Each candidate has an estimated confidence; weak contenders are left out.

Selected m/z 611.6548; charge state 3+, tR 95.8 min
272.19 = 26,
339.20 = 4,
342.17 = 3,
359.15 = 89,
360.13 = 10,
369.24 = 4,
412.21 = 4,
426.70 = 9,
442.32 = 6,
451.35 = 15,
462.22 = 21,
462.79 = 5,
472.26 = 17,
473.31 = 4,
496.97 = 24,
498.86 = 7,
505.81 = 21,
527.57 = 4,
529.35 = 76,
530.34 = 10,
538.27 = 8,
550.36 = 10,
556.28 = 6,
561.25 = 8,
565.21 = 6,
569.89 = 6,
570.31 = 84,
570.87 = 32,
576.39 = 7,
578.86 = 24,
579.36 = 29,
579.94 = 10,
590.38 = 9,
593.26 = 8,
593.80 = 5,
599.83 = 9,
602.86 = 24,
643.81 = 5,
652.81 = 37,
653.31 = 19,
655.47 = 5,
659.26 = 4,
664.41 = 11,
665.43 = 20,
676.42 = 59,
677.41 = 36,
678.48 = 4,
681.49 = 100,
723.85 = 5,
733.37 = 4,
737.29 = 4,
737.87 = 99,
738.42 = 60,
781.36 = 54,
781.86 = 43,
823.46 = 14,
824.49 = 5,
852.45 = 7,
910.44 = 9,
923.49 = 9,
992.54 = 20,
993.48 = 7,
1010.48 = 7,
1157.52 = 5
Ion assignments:
272.19,y2
359.15,y3
472.26,y4
529.35,y5
676.42,y6
823.46,y7
412.21,y7^2+
910.44,y8
590.38,b3
737.29,b4
852.45,b5
426.70,b5^2+
923.49,b6
462.22,b6^2+
1010.48,b7
505.81,b7^2+
1157.52,b8
579.36,b8^2+
652.81,b9^2+
681.49,b10^2+
737.87,b11^2+
781.36,b12^2+
342.17,y3-17
992.54,b7-18
496.97,b7-18^2+
570.31,b8-18^2+
643.81,b9-18^2+
360.13,y3 iso1
473.31,y4 iso1
530.34,y5 iso1
993.48,b7-18 iso1
Peptide: [TMTpro]-VADFDASFFGISPR
Probability correct: 0.99
PTMs: a TMTpro tag on the N-terminus | Matched intensity: 67% | Bonds covered: 10 of 13 | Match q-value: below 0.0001 | Neutral mass: 1831.943 Da | Residues the ladder does not order: V1-D3, P13-R14

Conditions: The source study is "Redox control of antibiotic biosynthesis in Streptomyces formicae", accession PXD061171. The sample was taken from Streptomyces formicae. Sample details: material: whole-cell biomass; medium: SFM agar; time: 5 days growth. The protease used was trypsin. Data were collected with CID fragmentation on Orbitrap Eclipse. Fragment m/z values are accurate only to about 0.5.